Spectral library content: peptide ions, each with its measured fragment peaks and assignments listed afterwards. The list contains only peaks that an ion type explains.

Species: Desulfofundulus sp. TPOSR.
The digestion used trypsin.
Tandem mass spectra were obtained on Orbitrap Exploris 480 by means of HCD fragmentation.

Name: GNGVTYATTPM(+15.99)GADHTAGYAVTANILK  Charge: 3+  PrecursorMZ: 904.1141
MZ 129.103 INT 16 y1-H2O, MZ 136.076 INT 11 imm(Y), MZ 147.114 INT 9 y1
MZ 172.072 INT 21 b2, MZ 211.084 INT 12 b3-H2O, MZ 229.094 INT 70 b3
MZ 260.197 INT 16 y2, MZ 300.167 INT 21 a4, MZ 310.153 INT 12 b4-H2O
MZ 311.136 INT 9 b4-NH3, MZ 328.163 INT 17 b4, MZ 412.184 INT 21 b5-NH3
MZ 429.214 INT 11 b5, MZ 487.324 INT 11 y4, MZ 488.184 INT 9 int PM(+15.99)GAD
MZ 574.262 INT 12 b6-H2O, MZ 575.252 INT 9 b6-NH3, MZ 645.299 INT 10 b7-H2O
MZ 646.290 INT 8 b7-NH3, MZ 659.412 INT 18 y6, MZ 758.490 INT 8 y7
MZ 891.470 INT 33 y18-CH4SO 2+, MZ 914.463 INT 11 y18-H2O 2+, MZ 923.466 INT 100 y18 2+
MZ 941.992 INT 13 y19-CH4SO 2+, MZ 973.992 INT 34 y19 2+, MZ 992.522 INT 17 y20-CH4SO 2+
MZ 1016.019 INT 9 y20-NH3 2+, MZ 1024.518 INT 47 y20 2+, MZ 1028.036 INT 17 y21-CH4SO 2+
MZ 1028.532 INT 24 y21-CH4SO 2+ isotope, MZ 1049.607 INT 15 y10, MZ 1051.040 INT 13 y21-H2O 2+
MZ 1051.524 INT 15 y21-NH3 2+, MZ 1060.038 INT 58 y21 2+, MZ 1120.644 INT 14 y11
MZ 1132.569 INT 8 y22-H2O 2+, MZ 1133.052 INT 9 y22-NH3 2+, MZ 1141.569 INT 39 y22 2+
MZ 1160.094 INT 25 y23-CH4SO 2+, MZ 1183.084 INT 9 y23-H2O 2+, MZ 1183.580 INT 17 y23-NH3 2+
MZ 1192.088 INT 55 y23 2+, MZ 1221.683 INT 17 y12, MZ 1358.749 INT 15 y13
Match confidence: 98%

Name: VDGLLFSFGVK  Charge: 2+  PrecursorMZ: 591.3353
MZ 120.081 INT 100 imm(F), MZ 129.103 INT 29 y1-H2O, MZ 147.114 INT 26 y1
MZ 187.108 INT 28 a2, MZ 215.104 INT 29 b2, MZ 272.125 INT 71 b3
MZ 286.142 INT 32 int DGL, MZ 450.267 INT 20 y4, MZ 537.306 INT 46 y5
MZ 684.370 INT 72 y6, MZ 797.462 INT 84 y7, MZ 967.565 INT 40 y9
MZ 1082.591 INT 45 y10
Match confidence: 99%

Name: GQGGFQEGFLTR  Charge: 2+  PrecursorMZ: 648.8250
MZ 101.072 INT 4 imm(Q), MZ 120.081 INT 24 imm(F), MZ 158.094 INT 4 a2
MZ 169.061 INT 27 b2-NH3, MZ 175.120 INT 14 y1, MZ 186.088 INT 36 b2
MZ 243.109 INT 9 b3, MZ 262.121 INT 4 int GGF, MZ 276.136 INT 5 int FQ
MZ 276.169 INT 13 y2, MZ 283.107 INT 7 b4-NH3, MZ 300.134 INT 4 b4
MZ 389.252 INT 13 y3, MZ 416.723 INT 5 y7-H2O 2+, MZ 430.176 INT 5 b5-NH3
MZ 447.205 INT 4 b5, MZ 536.318 INT 8 y4, MZ 593.343 INT 50 y5
MZ 611.305 INT 5 y11-H2O 2+, MZ 640.315 INT 10 precursor-NH3 2+, MZ 704.379 INT 4 y6-H2O
MZ 722.387 INT 50 y6, MZ 832.438 INT 5 y7-H2O, MZ 833.419 INT 15 y7-NH3
MZ 850.445 INT 54 y7, MZ 997.516 INT 18 y8, MZ 1054.537 INT 22 y9
MZ 1094.535 INT 5 y10-NH3, MZ 1111.558 INT 100 y10
Match confidence: 99%

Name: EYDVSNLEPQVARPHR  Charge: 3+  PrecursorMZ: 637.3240
MZ 110.072 INT 13 imm(H), MZ 136.076 INT 10 imm(Y), MZ 175.120 INT 15 y1
MZ 187.110 INT 7 int VS, MZ 265.120 INT 19 a2, MZ 275.103 INT 12 b2-H2O
MZ 293.116 INT 3 b2, MZ 390.130 INT 19 b3-H2O, MZ 408.143 INT 8 b3
MZ 480.780 INT 28 y8 2+, MZ 489.201 INT 3 b4-H2O, MZ 536.295 INT 4 y9-H2O 2+
MZ 545.303 INT 14 y9 2+, MZ 601.842 INT 17 y10 2+, MZ 650.357 INT 4 y11-NH3 2+
MZ 658.864 INT 22 y11 2+, MZ 693.375 INT 3 y12-H2O 2+, MZ 693.870 INT 8 y12-NH3 2+
MZ 702.382 INT 100 y12 2+, MZ 743.401 INT 3 y13-NH3 2+, MZ 751.915 INT 23 y13 2+
MZ 800.914 INT 3 y14-NH3 2+, MZ 801.420 INT 4 y14-NH3 2+ isotope, MZ 809.430 INT 39 y14 2+
MZ 943.520 INT 6 y8-NH3
Match confidence: 99%

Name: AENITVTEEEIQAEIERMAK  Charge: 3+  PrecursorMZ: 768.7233
MZ 102.056 INT 9 imm(E), MZ 129.103 INT 16 y1-H2O, MZ 147.114 INT 6 y1
MZ 173.093 INT 32 a2, MZ 187.145 INT 8 int IT-CO, MZ 200.140 INT 29 y2-H2O
MZ 201.088 INT 39 b2, MZ 201.125 INT 9 y2-NH3, MZ 215.141 INT 6 int IT
MZ 218.151 INT 6 y2, MZ 228.134 INT 8 int NI, MZ 231.100 INT 7 int TE
MZ 244.094 INT 6 int EN, MZ 297.121 INT 5 b3-H2O, MZ 311.173 INT 5 int NIT-H2O
MZ 315.132 INT 57 b3, MZ 329.184 INT 5 int NIT, MZ 388.135 INT 4 int EEE
MZ 400.222 INT 12 a4, MZ 428.217 INT 7 b4, MZ 529.269 INT 9 b5
MZ 594.834 INT 5 y10 2+, MZ 634.345 INT 6 y5, MZ 659.351 INT 6 y11 2+
MZ 723.869 INT 7 y12 2+, MZ 724.365 INT 8 y12 2+ isotope, MZ 747.421 INT 6 y6
MZ 788.393 INT 11 y13 2+, MZ 830.396 INT 6 y14-NH3 2+, MZ 838.914 INT 54 y14 2+
MZ 876.459 INT 12 y7, MZ 888.453 INT 39 y15 2+, MZ 930.474 INT 7 y8-NH3
MZ 938.975 INT 100 y16 2+, MZ 947.501 INT 21 y8, MZ 995.509 INT 18 y17 2+
MZ 1043.531 INT 5 y18-H2O 2+, MZ 1052.548 INT 21 y18 2+, MZ 1058.537 INT 6 y9-NH3
MZ 1075.574 INT 25 y9, MZ 1188.656 INT 9 y10, MZ 1317.684 INT 11 y11
MZ 1446.730 INT 9 y12, MZ 1575.776 INT 6 y13, MZ 1676.808 INT 5 y14
Match confidence: 99%